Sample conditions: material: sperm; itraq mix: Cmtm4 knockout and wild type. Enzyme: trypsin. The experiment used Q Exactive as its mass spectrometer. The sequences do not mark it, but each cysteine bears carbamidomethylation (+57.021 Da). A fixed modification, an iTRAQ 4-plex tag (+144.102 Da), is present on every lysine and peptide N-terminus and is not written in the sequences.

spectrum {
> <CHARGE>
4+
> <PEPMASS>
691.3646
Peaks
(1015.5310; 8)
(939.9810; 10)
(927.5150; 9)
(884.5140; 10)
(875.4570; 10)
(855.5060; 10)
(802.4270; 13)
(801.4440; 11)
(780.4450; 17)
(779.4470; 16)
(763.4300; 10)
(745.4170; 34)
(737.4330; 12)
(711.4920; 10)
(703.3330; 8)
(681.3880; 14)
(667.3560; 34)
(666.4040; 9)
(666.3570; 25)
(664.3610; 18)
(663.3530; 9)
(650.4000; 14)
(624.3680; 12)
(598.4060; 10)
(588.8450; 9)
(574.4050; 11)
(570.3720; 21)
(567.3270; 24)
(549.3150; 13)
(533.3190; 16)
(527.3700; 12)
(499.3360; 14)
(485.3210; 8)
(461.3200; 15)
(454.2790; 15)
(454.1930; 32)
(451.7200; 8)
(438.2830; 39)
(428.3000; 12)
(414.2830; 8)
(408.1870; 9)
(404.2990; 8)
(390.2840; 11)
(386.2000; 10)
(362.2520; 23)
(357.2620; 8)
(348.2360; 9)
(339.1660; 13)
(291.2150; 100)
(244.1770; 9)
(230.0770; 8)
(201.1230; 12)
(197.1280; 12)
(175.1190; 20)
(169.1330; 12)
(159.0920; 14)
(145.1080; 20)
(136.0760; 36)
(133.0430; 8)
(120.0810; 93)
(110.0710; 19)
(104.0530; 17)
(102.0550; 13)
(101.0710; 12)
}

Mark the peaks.
y1 +K 291.22, y2 +F 438.28, y3 +E 567.33, y5 +AV 737.43, b1 +V 244.18, b2 +L 357.26, b3 +A 428.30, b4 +A 499.34, b5 +A 570.37, b8 +LGD 855.51, b11++ +LHA 588.85, b12++ +A 624.37, b13++ +N 681.39, b14++ +Q 745.42, b16++ +ME 875.46, b17++ +E 939.98, y3-H2O 549.32, b15-NH3++ 802.43, immonium Q 101.07, immonium E 102.06, immonium M 104.05, immonium H 110.07, immonium F 120.08, intact tag 145.11

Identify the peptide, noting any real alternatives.
VLAAALGDLHAANQMEEFAVEFK - confident, 99%